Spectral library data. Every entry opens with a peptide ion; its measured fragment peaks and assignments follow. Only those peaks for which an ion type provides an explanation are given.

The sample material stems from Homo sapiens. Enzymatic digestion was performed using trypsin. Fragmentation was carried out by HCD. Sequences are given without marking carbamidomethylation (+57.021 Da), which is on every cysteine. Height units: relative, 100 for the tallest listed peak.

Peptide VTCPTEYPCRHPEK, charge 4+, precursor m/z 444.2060
- 707.334: 100 "y11++"
- 471.892: 46 "y11+++"
- 525.235: 35 "y12+++"
- 462.231: 25 "y7++"
- 658.807: 23 "y10++"
- 173.129: 22 "a2"
- 262.086: 19 "int. TC"
- 608.284: 15 "y9++"
- 543.762: 13 "y8++"
- 133.043: 13 "imm. C(cam)"
- 201.124: 12 "b2"
- 373.209: 10 "y3"
- 136.076: 9 "imm. Y"
- 234.091: 7 "int. TC-CO"
- 343.145: 6 "b3-H2O"
- 698.825: 6 "y11-NH3++"
- 698.323: 6 "y11-H2O++"
- 923.456: 6 "y7"
- 147.113: 6 "y1"
- 308.490: 3 "y7+++"
- 199.108: 3 "int. PT"
- 599.275: 3 "y9-H2O++"
- 362.842: 3 "y8+++"
- 670.288: 3 "b6-H2O"
- 649.808: 2 "y10-H2O++"
- 102.055: 2 "imm. E"
- 227.101: 2 "int. PE"
- 130.087: 2 "y1-NH3"
- 244.075: 2 "int. TC-H2O"
- 276.156: 2 "y2"
- 129.103: 2 "y1-H2O"
P(correct): 99%

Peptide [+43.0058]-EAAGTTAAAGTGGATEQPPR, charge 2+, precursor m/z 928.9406
- 369.224: 100 "y3"
- 1070.521: 82 "y11"
- 627.273: 62 "b7-H2O"
- 1212.596: 53 "y13"
- 1141.558: 47 "y12"
- 912.452: 47 "y9"
- 556.236: 36 "b6-H2O"
- 716.320: 29 "b8"
- 244.093: 25 "b2"
- 473.199: 24 "b5"
- 315.130: 22 "b3"
- 372.151: 22 "b4"
- 1283.632: 20 "y14"
- 497.283: 19 "y4"
- 1013.502: 17 "y10"
- 1384.680: 17 "y15"
- 855.431: 16 "y8"
- 645.284: 16 "b7"
- 787.356: 13 "b9"
- 727.371: 12 "y6"
- 798.408: 10 "y7"
- 455.188: 9 "b5-H2O"
- 574.249: 8 "b6"
- 173.055: 7 "b1"
- 1542.750: 7 "y17"
- 698.309: 7 "b8-H2O"
- 626.326: 7 "y5"
- 175.119: 6 "y1"
- 1123.542: 6 "y12-H2O"
- 844.379: 6 "b10"
- 1194.575: 5 "y13-H2O"
- 1053.507: 5 "y11-H2O M+1"
- 1052.504: 5 "y11-H2O"
- 769.345: 4 "b9-H2O"
- 833.910: 4 "y19-H2O++"
- 1485.718: 4 "y16"
- 919.935: 4 "p-H2O++"
- 351.214: 2 "y3-H2O"
- 1367.666: 2 "y15-NH3"
- 301.150: 2 "int. AAGT"
- 173.092: 2 "int. TA"
- 272.171: 2 "y2"
- 287.135: 2 "a3"
- 984.434: 2 "b12-H2O"
- 762.878: 2 "y17-H2O++"
- 1265.619: 2 "y14-H2O"
- 102.055: 1 "imm. E"
- 297.119: 1 "b3-H2O"
- 1366.670: 1 "y15-H2O"
- 798.887: 1 "y18-NH3++"
- 226.082: 1 "b2-H2O"
- 200.103: 1 "int. AAG"
P(correct): 99%

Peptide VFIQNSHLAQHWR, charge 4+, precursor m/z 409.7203
- 120.081: 100 "imm. F"
- 219.149: 74 "a2"
- 233.165: 32 "int. FI-CO"
- 630.306: 30 "y10-NH3++"
- 697.354: 22 "y5"
- 574.790: 20 "y9++"
- 247.144: 19 "b2"
- 638.820: 17 "y10++"
- 810.438: 14 "y6"
- 110.072: 13 "imm. H"
- 175.119: 12 "y1"
- 626.316: 10 "y4"
- 498.257: 9 "y3"
- 361.198: 9 "y2"
- 517.769: 7 "y8++"
- 695.360: 6 "y11++"
- 261.160: 5 "int. FI"
- 101.071: 3 "imm. Q"
- 225.099: 3 "int. SH"
- 947.496: 2 "y7"
- 339.142: 2 "int. NSH"
- 566.277: 2 "y9-NH3++"
- 467.201: 2 "int. QNSH"
- 474.253: 2 "y7++"
- 565.783: 2 "y9-H2O++"
- 243.109: 2 "int. QN"
- 680.325: 1 "y5-NH3"
- 1034.526: 1 "y8"
- 242.150: 1 "int. IQ"
- 463.914: 1 "y11+++"
- 349.179: 1 "y5++"
P(correct): 99%

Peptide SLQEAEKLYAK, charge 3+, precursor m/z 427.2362
- 173.129: 100 "a2"
- 201.124: 27 "b2"
- 531.781: 24 "b9++"
- 136.076: 21 "imm. Y"
- 129.102: 17 "y1-H2O"
- 531.285: 15 "y9-H2O++"
- 147.113: 10 "y1"
- 567.302: 10 "b10++"
- 130.086: 6 "y1-NH3"
- 102.055: 6 "imm. E"
- 218.150: 5 "y2"
- 822.473: 5 "y7"
- 381.214: 4 "y3"
- 258.145: 4 "int. EK"
- 540.293: 3 "y9++"
- 494.300: 3 "y4"
- 622.393: 3 "y5"
- 101.072: 3 "imm. Q"
- 240.134: 3 "int. EK-H2O"
- 201.088: 2 "int. EA"
- 751.439: 2 "y6"
- 467.255: 2 "y8-H2O++"
- 240.098: 2 "int. QE-H2O"
- 411.742: 2 "y7++"
- 951.519: 2 "y8"
- 230.114: 2 "int. QE-CO"
- 258.112: 2 "int. QE"
- 207.113: 2 "int. YA-CO"
- 242.150: 1 "int. LQ"
- 183.113: 1 "b2-H2O"
- 596.834: 1 "y10++"
- 235.108: 1 "int. YA"
- 200.140: 1 "y2-H2O"
P(correct): 99%

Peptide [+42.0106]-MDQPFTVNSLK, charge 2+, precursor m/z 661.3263
- 905.509: 100 "y8"
- 244.093: 57 "int. DQ"
- 174.058: 35 "b1"
- 453.258: 28 "y8++"
- 146.063: 24 "a1"
- 129.102: 24 "y1-H2O"
- 289.085: 21 "b2"
- 461.271: 14 "y4"
- 808.456: 13 "y7"
- 147.113: 12 "y1"
- 120.081: 10 "imm. F"
- 104.053: 10 "imm. M"
- 560.340: 9 "y5"
- 101.071: 8 "imm. Q"
- 130.086: 6 "y1-NH3"
- 417.144: 5 "b3"
- 217.134: 5 "int. PF-CO"
- 347.228: 5 "y3"
- 226.118: 4 "int. QP"
- 1148.589: 4 "y10"
- 346.176: 4 "int. PFT"
- 508.282: 4 "y9-H2O++"
- 1016.538: 3 "y9-NH3"
- 887.497: 3 "y8-H2O"
- 216.098: 3 "int. DQ-CO"
- 245.129: 3 "int. PF"
- 888.485: 1 "y8-NH3"
- 341.145: 1 "int. DQP"
P(correct): 99%